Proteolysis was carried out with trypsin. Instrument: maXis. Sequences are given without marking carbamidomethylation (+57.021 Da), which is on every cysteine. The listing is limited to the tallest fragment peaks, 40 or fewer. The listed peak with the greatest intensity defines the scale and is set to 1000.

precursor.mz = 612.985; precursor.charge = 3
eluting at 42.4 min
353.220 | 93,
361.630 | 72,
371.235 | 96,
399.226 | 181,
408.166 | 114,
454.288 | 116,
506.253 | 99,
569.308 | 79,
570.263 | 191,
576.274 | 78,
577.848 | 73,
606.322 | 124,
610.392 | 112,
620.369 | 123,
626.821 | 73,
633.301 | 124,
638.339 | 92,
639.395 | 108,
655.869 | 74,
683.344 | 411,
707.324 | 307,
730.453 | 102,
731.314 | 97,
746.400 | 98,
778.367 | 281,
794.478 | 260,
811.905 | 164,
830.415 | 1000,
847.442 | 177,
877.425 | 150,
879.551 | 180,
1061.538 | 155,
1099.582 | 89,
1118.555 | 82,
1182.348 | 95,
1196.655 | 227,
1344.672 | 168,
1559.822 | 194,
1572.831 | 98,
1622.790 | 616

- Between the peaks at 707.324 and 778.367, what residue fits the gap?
  Gap of 71.043 observed, consistent with residue mass 71.037 for alanine (A).

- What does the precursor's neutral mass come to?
  1835.933 Da, the result of (m/z minus 1.00728) times 3.

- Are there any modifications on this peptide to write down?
  Yes. Mods: oxidation on M5.

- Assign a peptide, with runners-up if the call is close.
  LTPFM[+15.9949]LGALVAMYEHK, near certain

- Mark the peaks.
  - 576.27: y4
- 633.30: int PFM[+15.9949]LGA
- 707.32: y5
- 778.37: y6
- 811.91: y14 2+
- 847.44: b8
- 877.43: y7
- 1061.54: y9
- 1118.56: y10
- 1622.79: y14

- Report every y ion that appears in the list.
  y4, y5, y6, y7, y9, y10 and y14.